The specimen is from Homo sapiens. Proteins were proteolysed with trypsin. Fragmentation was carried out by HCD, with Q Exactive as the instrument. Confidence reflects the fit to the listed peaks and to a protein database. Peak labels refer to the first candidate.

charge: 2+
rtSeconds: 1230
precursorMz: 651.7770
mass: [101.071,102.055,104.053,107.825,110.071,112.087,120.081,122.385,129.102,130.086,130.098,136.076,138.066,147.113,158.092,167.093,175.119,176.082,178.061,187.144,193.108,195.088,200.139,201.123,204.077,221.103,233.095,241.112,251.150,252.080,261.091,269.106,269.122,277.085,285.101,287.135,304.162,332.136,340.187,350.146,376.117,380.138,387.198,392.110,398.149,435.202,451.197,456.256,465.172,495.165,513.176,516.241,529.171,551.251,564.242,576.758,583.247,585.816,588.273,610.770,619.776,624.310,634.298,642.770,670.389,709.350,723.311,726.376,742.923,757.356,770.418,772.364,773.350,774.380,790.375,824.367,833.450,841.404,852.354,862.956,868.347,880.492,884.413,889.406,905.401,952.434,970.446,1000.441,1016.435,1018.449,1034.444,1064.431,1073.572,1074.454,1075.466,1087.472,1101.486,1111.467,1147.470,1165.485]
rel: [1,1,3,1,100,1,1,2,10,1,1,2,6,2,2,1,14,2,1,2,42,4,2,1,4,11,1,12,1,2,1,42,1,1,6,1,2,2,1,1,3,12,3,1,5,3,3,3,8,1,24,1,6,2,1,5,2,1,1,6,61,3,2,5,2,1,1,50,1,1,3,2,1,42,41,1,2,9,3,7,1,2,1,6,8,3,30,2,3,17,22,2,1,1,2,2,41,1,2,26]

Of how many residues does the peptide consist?
10 amino acid residues.

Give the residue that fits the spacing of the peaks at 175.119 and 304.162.
Gap of 129.043 observed, consistent with residue mass 129.043 for glutamate (E).

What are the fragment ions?
y1 +R: 175.119
y2 +E: 304.162
y3 +M(+15.99): 451.197
y6 +PLE: 790.375
y7 +D: 905.401
y8 +E: 1034.444
y9 +M: 1165.485
y9++: 583.247
b2 +HM: 269.106
b3 +E: 398.149
b4 +D: 513.176
b6 +PL: 723.311
b7 +E: 852.354
y1-NH3: 158.092
y2-NH3: 287.135
y3-CH4SO: 387.198
y4-CH4SO: 516.241
y6-CH4SO: 726.376
y6-H2O: 772.364
y6-NH3: 773.350
y7-CH4SO: 841.404
y8-CH4SO: 970.446
y8-H2O: 1016.435
y9-CH4SO: 1101.486
y9-H2O: 1147.470
y9-CH4SO++: 551.251
b3-H2O: 380.138
b4-H2O: 495.165
b9-CH4SO: 1064.431
a2: 241.112
p-CH4SO++: 619.776
p-H2O++: 642.770
internal ME-CO: 233.095
internal ME: 261.091
internal EM(+15.99): 277.085
internal PLE: 340.187
internal MED: 376.117
immonium E: 102.055
immonium M: 104.053
immonium H: 110.071
immonium R-NH3: 112.087

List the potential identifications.
- HMEDPLEM(+15.99)ER - 99%

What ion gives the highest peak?
Identity of m/z 110.071: immonium H - the immonium ion of histidine.

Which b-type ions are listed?
b2, b3, b4, b6 and b7.

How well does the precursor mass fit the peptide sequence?
The deviation from the calculated m/z of 651.7763 is +1.1 ppm.